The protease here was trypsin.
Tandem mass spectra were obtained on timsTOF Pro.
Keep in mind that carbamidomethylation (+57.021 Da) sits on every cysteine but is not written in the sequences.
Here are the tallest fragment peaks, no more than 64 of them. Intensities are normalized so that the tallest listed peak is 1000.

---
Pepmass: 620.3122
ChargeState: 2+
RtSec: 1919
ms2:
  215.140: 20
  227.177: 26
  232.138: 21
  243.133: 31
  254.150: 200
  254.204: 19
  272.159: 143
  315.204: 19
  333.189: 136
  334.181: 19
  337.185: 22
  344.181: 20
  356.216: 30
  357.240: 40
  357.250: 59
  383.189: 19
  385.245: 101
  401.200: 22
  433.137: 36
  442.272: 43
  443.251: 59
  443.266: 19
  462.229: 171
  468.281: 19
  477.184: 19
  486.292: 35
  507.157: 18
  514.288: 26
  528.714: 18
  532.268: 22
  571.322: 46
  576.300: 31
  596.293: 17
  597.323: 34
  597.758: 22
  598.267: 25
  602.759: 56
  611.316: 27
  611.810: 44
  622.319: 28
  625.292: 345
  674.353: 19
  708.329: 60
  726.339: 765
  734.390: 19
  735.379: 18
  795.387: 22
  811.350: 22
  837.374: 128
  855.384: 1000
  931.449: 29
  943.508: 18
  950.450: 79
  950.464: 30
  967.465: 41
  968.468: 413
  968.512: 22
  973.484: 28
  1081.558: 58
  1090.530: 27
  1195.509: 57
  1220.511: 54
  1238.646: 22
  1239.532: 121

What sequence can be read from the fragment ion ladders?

In neutral form, the 2+ precursor at m/z 620.3122 has a mass of 1238.610 Da.

y ladder as read from the C-terminus, with water plus a proton (19.018) as the base:
y2 232.138: +213.120 = possibly G + R, or N + V (order not shown)
y3 333.189: +101.051 = T
y4 462.229: +129.040 = E
y5 625.292: +163.063 = Y
y6 726.339: +101.047 = T
y7 855.384: +129.045 = E
y8 968.468: +113.084 = L/I
y9 1081.558: +113.090 = L/I
Mass difference, last y ion to MH+: 158.06 = possibly A + S, or G + T (order not shown)

b ions in order from the N-terminus, measured from a proton (1.007):
b? 272.159: +271.152 = an open gap
b? 385.245: +113.086 = L/I
b? 514.288: +129.043 = E

Result: [158.06]LLETYET[213.120], incomplete where a mass is shown. L is written for L/I.

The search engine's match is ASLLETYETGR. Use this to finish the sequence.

158.06: AS, 158.069 by calculation
213.120: GR, 213.123 by calculation
Calculated mass 1238.614 Da; observed 1238.610 Da.

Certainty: 0.99
Fragment matches: int. LE-CO 215.140, int. LL 227.177, y2 232.138, int. LE 243.133, b3-H2O 254.150, b3 272.159, y3 333.189, int. LET 344.181, int. LLE 356.216, a4 357.250, b4 385.245, int. SLLE 443.251, y4 462.229, a5 486.292, b5 514.288, y9-H2O(2+) 532.268, b6-H2O 597.323, precursor-H2O(2+) 611.316, precursor-NH3(2+) 611.810, y5 625.292, y6-H2O 708.329, y6 726.339, y7-H2O 837.374, y7 855.384, y8-H2O 950.464, y8 968.468, y9 1081.558